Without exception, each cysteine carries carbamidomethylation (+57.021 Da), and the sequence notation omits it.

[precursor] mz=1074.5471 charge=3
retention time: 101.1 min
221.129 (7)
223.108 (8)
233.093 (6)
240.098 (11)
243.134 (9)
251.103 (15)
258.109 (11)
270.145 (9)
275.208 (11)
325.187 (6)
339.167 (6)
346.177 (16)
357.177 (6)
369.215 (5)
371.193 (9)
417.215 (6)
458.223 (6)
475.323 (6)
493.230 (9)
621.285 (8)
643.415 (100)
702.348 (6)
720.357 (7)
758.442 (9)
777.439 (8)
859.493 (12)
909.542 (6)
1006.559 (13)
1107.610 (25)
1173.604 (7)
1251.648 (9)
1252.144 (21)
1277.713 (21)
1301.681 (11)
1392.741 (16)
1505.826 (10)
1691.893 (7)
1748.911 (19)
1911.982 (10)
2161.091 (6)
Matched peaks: 275.21 is y2, 475.32 is y4, 643.42 is y6, 758.44 is y7, 859.49 is y8, 1006.56 is y9, 1107.61 is y10, 1277.71 is y12, 1392.74 is y13, 1505.83 is y14, 1691.89 is y16, 1748.91 is y17, 1911.98 is y18, 1173.60 is y22 2+, 1251.65 is y24 2+, 251.10 is b2, 493.23 is b4, 621.29 is b5, 720.36 is b6, 233.09 is b2-H2O, 346.18 is b3-H2O, 702.35 is b6-H2O, 223.11 is a2, 240.10 is internal EQ-H2O, 243.13 is internal IE, 258.11 is internal EQ, 270.15 is internal PAT, 339.17 is internal EQV-H2O, 357.18 is internal EQV, 369.22 is internal PATV, 371.19 is internal IEQ, 458.22 is internal SIEQ, 1252.14 is y24 2+ iso1
Rank 1: YSIEQVGVSVTFYGGELDGLTFTDPATVKK - 99%
Calculated monoisotopic mass: 3220.6180 Da
Bonds covered: 18 of 29
Source protein: Photosystem II CP47 reaction center protein (psbB, P37255)
Position in protein: 390-419
Species: Chlamydomonas reinhardtii
Order taken from the database: Y1-S2, I3-E4, G7-V8, S9-F12, G15-E16, G19-L20, P25-A26, T27-V28

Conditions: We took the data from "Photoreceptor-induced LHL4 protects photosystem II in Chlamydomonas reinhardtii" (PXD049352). Species sampled: Chlamydomonas reinhardtii. Peptides were generated by digestion with trypsin. Analysis was carried out on Orbitrap Exploris 480.